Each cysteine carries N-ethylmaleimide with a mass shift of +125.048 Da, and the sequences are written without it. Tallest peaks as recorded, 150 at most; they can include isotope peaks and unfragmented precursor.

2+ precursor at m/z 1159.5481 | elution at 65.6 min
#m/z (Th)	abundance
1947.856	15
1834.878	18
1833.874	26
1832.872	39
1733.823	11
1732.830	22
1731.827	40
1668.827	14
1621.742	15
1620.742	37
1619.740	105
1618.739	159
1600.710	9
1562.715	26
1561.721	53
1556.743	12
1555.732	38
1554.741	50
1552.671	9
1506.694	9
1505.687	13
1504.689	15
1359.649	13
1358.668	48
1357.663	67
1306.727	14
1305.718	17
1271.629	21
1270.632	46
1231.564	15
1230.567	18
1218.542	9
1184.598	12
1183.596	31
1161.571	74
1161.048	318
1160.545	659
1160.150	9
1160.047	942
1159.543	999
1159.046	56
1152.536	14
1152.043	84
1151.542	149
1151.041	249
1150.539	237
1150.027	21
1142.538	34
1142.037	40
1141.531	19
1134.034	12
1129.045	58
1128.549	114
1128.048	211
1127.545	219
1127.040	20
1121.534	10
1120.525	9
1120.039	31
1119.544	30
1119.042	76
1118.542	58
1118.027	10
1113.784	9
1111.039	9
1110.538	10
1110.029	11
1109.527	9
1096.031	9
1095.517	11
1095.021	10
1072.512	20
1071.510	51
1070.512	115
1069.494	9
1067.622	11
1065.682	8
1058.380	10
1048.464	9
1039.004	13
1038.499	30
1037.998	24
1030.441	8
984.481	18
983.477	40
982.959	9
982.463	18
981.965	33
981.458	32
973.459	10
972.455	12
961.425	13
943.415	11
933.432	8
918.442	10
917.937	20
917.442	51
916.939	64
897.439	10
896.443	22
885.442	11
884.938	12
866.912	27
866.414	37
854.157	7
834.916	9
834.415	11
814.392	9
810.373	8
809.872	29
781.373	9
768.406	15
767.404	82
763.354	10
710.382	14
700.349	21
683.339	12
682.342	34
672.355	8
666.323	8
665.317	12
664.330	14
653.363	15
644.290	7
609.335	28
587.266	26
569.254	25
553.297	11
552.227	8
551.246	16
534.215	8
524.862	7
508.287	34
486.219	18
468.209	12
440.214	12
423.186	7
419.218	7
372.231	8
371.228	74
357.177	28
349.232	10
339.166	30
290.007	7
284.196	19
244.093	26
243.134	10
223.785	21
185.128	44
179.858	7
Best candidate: ENLETLGGM(+15.99)SSISSEGTTHSVR(+10.01) (confident)
Calculated monoisotopic mass: 2317.0731 Da
Precursor error: +3.7 ppm
Intensity explained: 88%
Bond coverage: 21 of 21
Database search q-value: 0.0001
Observed mass: 2317.082 Da
Order not shown by the fragments: none
Peak identities: 185.128: y1; 243.134: internal LE; 244.093: b2; 284.196: y2; 339.166: b3-H2O; 357.177: b3; 371.228: y3; 372.231: y3 M+1; 468.209: b4-H2O; 486.219: b4; 508.287: y4; 569.254: b5-H2O; 587.266: b5; 609.335: y5; 672.355: a6; 682.342: b6-H2O; 683.339: b6-H2O M+1; 700.349: b6; 710.382: y6; 767.404: y7; 768.406: y7 M+1; 809.872: y16 2+; 810.373: y16 2+ M+1; 814.392: b8; 834.415: y17-CH4SO 2+; 834.916: y17-CH4SO 2+ M+1; 866.414: y17 2+; 866.912: y17 2+ M+1; 884.938: y18-CH4SO 2+; 885.442: y18-CH4SO 2+ M+1; 896.443: y8; 897.439: y8 M+1; 916.939: y18 2+; 917.442: y18 2+ M+1; 917.937: y18 2+ M+2; 918.442: y18 2+ M+3; 933.432: a9; 943.415: b9-H2O; 961.425: b9; 972.455: y19-H2O 2+; 981.458: y19 2+; 981.965: y19 2+ M+1; 982.463: y19 2+ M+2; 982.959: y19 2+ M+3; 983.477: y9; 984.481: y9 M+1; 1030.441: b10-H2O; 1037.998: y20 2+; 1038.499: y20 2+ M+1; 1039.004: y20 2+ M+2; 1048.464: b10; 1070.512: y10; 1071.510: y10 M+1; 1072.512: y10 M+2; 1095.021: y21 2+; 1095.517: y21 2+ M+1; 1127.545: parent-CH4SO 2+; 1128.048: parent-CH4SO 2+ M+1; 1128.549: parent-CH4SO 2+ M+2; 1129.045: parent-CH4SO 2+ M+3; 1150.539: parent-H2O 2+; 1151.041: parent-H2O 2+ M+1; 1151.542: parent-H2O 2+ M+2; 1152.043: parent-H2O 2+ M+3; 1159.543: parent 2+; 1160.047: parent 2+ M+1; 1160.545: parent 2+ M+2; 1161.048: parent 2+ M+3; 1183.596: y11; 1184.598: y11 M+1; 1230.567: b12-H2O; 1231.564: b12-H2O M+1; 1270.632: y12; 1271.629: y12 M+1; 1357.663: y13; 1358.668: y13 M+1; 1504.689: y14; 1505.687: y14 M+1; 1506.694: y14 M+2; 1554.741: y16-CH4SO; 1555.732: y16-CH4SO M+1; 1556.743: y16-CH4SO M+2; 1561.721: y15; 1562.715: y15 M+1; 1618.739: y16; 1619.740: y16 M+1; 1620.742: y16 M+2; 1621.742: y16 M+3; 1731.827: y17; 1732.830: y17 M+1; 1733.823: y17 M+2; 1832.872: y18; 1833.874: y18 M+1; 1834.878: y18 M+2; 1947.856: b19

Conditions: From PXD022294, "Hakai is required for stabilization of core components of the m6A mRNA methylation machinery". The origin of the sample is Drosophila melanogaster. Sample details: strain: S2R+; material: cells; silac mix: Hakai knockdown (heavy) vs lacZ control knockdown (light), forward. Proteolytic enzyme: trypsin. The instrument was Q Exactive Plus, and the fragmentation method was HCD.